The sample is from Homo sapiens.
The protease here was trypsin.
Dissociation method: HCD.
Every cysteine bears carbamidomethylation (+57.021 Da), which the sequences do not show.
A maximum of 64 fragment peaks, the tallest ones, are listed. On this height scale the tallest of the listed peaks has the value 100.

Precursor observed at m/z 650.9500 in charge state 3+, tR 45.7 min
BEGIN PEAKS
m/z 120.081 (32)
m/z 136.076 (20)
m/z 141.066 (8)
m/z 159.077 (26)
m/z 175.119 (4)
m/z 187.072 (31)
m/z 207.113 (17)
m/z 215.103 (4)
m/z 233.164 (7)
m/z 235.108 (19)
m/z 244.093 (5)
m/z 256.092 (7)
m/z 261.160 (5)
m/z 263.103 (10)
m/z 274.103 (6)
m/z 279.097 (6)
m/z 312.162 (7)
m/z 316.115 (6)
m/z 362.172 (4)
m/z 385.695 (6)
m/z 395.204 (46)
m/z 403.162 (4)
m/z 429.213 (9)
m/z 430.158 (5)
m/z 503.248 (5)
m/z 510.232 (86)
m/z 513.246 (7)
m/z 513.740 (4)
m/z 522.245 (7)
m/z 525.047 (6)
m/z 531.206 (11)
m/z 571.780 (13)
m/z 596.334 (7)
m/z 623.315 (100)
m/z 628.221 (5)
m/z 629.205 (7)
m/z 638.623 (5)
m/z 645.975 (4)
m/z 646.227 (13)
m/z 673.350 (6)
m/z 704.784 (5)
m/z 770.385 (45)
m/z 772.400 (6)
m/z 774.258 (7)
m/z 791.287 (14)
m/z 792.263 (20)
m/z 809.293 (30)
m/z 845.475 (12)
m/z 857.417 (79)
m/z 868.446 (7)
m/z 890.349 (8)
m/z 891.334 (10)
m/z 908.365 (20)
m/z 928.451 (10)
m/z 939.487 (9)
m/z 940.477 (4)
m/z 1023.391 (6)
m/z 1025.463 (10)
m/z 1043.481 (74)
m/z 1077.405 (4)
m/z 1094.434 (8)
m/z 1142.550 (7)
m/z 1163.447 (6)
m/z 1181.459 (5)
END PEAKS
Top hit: GEENTDYVN(deam)ASFIDGYR
Probability correct: 0.99
Mods: deamidation on N9
Elemental formula: C84H119N21O33
Mass error: +0.1 ppm
Bonds covered: 14 of 16
From protein: Receptor-type tyrosine-protein phosphatase alpha (PTPRA, P18433)
Species: Homo sapiens
Measured neutral mass: 1949.828 Da
Order not fixed by the main ion series: G1-E2, G15-Y16
Peak assignments: 120.081: imm(F); 136.076: imm(Y); 159.077: a2; 175.119: y1; 187.072: b2; 207.113: internal-SF-CO; 215.103: internal-VN(deam); 233.164: internal-FI-CO; 235.108: internal-SF; 244.093: internal-EN; 256.092: internal-N(deam)AS-H2O; 261.160: internal-FI; 274.103: internal-N(deam)AS; 279.097: internal-DY; 312.162: y5++; 316.115: b3; 385.695: y6++; 395.204: y3; 429.213: y7++; 430.158: b4; 510.232: y4; 522.245: y9++; 531.206: b5; 571.780: y10++; 623.315: y5; 628.221: b6-H2O; 629.205: b6-NH3; 646.227: b6; 770.385: y6; 791.287: b7-H2O; 792.263: b7-NH3; 809.293: b7; 857.417: y7; 890.349: b8-H2O; 891.334: b8-NH3; 908.365: b8; 928.451: y8; 1023.391: b9; 1025.463: y9-H2O; 1043.481: y9; 1077.405: b10-NH3; 1094.434: b10; 1142.550: y10; 1163.447: b11-H2O; 1181.459: b11